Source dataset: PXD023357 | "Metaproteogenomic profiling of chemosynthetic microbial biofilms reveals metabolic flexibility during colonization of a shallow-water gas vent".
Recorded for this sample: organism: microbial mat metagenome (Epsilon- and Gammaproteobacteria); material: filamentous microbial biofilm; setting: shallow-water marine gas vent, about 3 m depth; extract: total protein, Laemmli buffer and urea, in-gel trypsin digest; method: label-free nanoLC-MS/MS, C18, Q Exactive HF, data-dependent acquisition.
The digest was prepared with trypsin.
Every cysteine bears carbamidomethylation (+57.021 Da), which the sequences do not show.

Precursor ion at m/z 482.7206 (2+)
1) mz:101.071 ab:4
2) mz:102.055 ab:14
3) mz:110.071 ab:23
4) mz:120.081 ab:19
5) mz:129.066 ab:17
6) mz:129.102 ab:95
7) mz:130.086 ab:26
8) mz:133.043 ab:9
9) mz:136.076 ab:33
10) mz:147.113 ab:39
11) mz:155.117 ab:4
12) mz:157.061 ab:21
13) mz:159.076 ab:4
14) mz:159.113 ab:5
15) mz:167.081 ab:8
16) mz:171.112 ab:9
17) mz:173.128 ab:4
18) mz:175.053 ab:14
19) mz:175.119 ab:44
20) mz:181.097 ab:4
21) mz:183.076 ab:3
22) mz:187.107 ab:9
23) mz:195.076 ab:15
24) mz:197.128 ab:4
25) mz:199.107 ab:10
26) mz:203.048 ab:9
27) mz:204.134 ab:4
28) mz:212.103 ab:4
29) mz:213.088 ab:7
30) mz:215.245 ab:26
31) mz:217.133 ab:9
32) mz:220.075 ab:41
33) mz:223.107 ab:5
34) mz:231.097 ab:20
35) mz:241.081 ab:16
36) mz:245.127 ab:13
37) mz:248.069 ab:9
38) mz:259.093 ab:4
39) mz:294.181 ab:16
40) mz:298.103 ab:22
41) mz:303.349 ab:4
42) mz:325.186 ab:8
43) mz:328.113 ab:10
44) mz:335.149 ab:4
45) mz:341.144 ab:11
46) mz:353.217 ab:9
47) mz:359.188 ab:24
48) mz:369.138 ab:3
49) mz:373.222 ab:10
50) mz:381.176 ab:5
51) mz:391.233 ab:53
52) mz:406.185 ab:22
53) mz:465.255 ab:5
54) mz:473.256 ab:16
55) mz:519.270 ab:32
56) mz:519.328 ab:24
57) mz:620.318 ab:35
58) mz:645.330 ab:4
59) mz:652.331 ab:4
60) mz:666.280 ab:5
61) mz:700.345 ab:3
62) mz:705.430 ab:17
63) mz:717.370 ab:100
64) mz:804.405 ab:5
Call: CSPTLACR, near certain
Modifications: only the fixed ones; Molecular formula: C37H65N13O13S2; Mass error: +0.0 ppm; Bond coverage: 7 of 7; Measured neutral mass: 963.427 Da
Marked peaks:
175.12 y1 +R
335.15 y2 +C
406.19 y3 +A
519.27 y4 +L
620.32 y5 +T
717.37 y6 +P
359.19 y6²⁺
804.41 y7 +S
248.07 b2 +CS
700.35 y6-NH3
133.04 a1
220.08 a2